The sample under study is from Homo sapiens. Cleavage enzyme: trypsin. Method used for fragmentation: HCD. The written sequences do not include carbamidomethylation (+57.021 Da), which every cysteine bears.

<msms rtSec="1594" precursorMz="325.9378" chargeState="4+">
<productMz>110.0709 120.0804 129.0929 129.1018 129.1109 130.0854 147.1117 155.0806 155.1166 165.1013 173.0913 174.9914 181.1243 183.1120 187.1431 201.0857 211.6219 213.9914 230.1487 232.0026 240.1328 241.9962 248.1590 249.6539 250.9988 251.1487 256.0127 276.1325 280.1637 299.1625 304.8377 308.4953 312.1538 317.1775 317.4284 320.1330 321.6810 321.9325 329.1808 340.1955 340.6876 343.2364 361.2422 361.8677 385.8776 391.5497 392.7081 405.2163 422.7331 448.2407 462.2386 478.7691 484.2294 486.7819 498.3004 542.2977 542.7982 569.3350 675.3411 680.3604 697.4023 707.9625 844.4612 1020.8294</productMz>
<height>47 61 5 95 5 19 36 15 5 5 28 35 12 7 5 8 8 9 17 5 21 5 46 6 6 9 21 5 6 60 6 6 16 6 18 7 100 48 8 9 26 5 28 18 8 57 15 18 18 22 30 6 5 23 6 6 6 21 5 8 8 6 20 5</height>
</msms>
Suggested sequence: KAEKFQAHLTK
Match confidence: almost certain, 99%
Mass error: -6.0 ppm; Matched intensity: 68%; Bonds covered: 8 of 10; Taxon: Homo sapiens; Order not shown by the fragments: A2-E3, F5-Q6
Peak identities: immonium H at 110.0709, immonium F at 120.0804, y1-H2O+ at 129.1018, y1-NH3+ at 130.0854, y1+ at 147.1117, internal AE-CO at 173.0913, y3++ at 181.1243, b2-NH3+ at 183.1120, internal AE at 201.0857, y2-H2O+ at 230.1487, y2+ at 248.1590, y4++ at 249.6539, internal HL at 251.1487, internal FQ at 276.1325, b3-NH3+ at 312.1538, precursor-NH3++++ at 321.6810, precursor-NH3++++ iso1 at 321.9325, b3+ at 329.1808, y6-H2O++ at 340.1955, y6-NH3++ at 340.6876, y3+ at 361.2422, y10+++ at 391.5497, y7++ at 422.7331, b8-NH3++ at 462.2386, internal FQAH at 484.2294, y8++ at 486.7819, y4+ at 498.3004, y9-H2O++ at 542.2977, y9-H2O++ iso1 at 542.7982, y5+ at 569.3350, y7+ at 844.4612